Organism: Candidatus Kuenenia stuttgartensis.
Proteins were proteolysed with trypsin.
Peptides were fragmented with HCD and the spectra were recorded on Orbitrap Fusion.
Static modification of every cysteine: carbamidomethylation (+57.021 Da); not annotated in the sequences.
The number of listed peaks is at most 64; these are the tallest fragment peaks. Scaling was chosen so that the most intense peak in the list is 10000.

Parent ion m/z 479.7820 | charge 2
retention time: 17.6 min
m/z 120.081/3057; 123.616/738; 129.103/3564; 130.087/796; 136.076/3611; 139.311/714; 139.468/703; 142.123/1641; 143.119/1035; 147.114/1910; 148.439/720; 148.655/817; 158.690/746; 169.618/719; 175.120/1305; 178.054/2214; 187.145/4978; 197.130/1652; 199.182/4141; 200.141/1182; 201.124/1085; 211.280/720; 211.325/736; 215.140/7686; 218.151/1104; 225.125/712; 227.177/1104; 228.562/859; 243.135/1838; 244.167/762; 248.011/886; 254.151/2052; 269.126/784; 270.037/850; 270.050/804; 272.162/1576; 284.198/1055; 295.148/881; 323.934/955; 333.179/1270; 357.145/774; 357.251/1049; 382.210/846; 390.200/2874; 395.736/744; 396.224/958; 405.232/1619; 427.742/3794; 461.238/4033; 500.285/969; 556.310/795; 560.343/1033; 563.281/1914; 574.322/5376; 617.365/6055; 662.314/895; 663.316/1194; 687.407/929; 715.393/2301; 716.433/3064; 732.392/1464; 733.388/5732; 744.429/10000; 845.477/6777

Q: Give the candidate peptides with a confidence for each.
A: ITGIIAGGEK, probability 99%

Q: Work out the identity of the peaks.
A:
* 129.103 = y1-H2O+
* 130.087 = y1-NH3+
* 147.114 = y1+
* 187.145 = a2+
* 197.130 = b2-H2O+
* 199.182 = int. II-CO
* 215.140 = b2+
* 227.177 = int. II
* 244.167 = a3+
* 254.151 = b3-H2O+
* 272.162 = b3+
* 284.198 = int. GII
* 333.179 = y3+
* 390.200 = y4+
* 461.238 = y5+
* 556.310 = y6-H2O+
* 574.322 = y6+
* 687.407 = y7+
* 744.429 = y8+
* 845.477 = y9+

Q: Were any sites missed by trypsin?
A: No missed sites.

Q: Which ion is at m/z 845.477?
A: Ion y9+ is the peak at m/z 845.477: the last 9 residues (TGIIAGGEK), charge 1+.

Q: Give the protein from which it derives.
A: N-acetylmuramic acid 6-phosphate etherase (murQ, Q1Q604, Kuenenia stuttgartiensis), residues 111 to 120; the same sequence is also encoded elsewhere (other genes: 1).

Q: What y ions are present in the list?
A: y1, y3, y4, y5, y6, y7, y8 and y9.